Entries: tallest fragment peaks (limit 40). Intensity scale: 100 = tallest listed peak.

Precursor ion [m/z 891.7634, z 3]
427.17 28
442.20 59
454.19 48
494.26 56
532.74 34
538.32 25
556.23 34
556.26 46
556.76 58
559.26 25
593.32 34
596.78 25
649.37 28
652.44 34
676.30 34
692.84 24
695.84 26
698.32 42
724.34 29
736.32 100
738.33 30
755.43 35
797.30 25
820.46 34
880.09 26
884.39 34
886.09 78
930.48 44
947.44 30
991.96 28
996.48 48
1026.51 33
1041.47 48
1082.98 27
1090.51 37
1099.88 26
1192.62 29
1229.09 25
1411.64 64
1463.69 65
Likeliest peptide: MHGGAPANFLDVGGSANEQQVVEAFK [high, 90%]
Mods: none
Elemental formula: C116H177N33O38S
Explained intensity: 50%
Bonds covered: 11 of 25
Taxon: Chlamydomonas reinhardtii
Precursor neutral mass: 2672.268 Da
Fragment ions: b9^2 at 442.20, b5 at 454.19, y4 at 494.26, b11^2 at 556.26, b11^2 M+1 at 556.76, y5 at 593.32, b12-H2O^2 at 596.78, b8 at 736.32, y7 at 820.46, precursor-NH3^3 at 886.09, b10 at 996.48, y19^2 at 1026.51, b22^2 at 1090.51, b15 at 1411.64, y14 at 1463.69

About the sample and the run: Peptides were produced with trypsin as the protease. Note that the instrument was Q Exactive.